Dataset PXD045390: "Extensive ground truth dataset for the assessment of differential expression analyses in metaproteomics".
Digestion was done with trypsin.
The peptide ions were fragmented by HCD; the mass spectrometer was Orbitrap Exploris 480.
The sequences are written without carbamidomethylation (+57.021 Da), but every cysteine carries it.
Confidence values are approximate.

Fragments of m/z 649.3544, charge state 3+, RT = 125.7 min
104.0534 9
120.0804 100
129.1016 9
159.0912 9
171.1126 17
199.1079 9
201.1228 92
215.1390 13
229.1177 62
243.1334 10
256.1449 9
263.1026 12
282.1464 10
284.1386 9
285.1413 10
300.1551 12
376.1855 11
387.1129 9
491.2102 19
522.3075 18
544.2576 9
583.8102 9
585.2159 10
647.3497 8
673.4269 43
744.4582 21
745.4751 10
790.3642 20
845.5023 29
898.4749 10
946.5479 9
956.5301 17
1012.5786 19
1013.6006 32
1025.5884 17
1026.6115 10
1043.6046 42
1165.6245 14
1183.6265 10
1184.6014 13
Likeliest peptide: DLFDIEGLPTTAGSVVLAK
Reliability: secure
Also possible: -
Modifications: none | Share of listed intensity explained: 72% | Bond coverage: 9 of 18 | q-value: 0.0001 | Neutral mass: 1945.041 Da | Residues whose order the peaks leave open: D1-L2, I5-G7, G13-K19
Peak assignments: immonium F 120.0804, a2 201.1228, b2 229.1177, y7 673.4269, y11 1043.6046, y9 845.5023, y8 744.4582, b7 790.3642, b4 491.2102, y11²⁺ 522.3075, internal GL 171.1126, y11-H2O 1025.5884, internal IE-CO 215.1390, internal FD 263.1026, internal IEG 300.1551, b3 376.1855, internal IEG-H2O 282.1464, internal IE 243.1334, internal PT 199.1079, y1-H2O 129.1016, y10 946.5479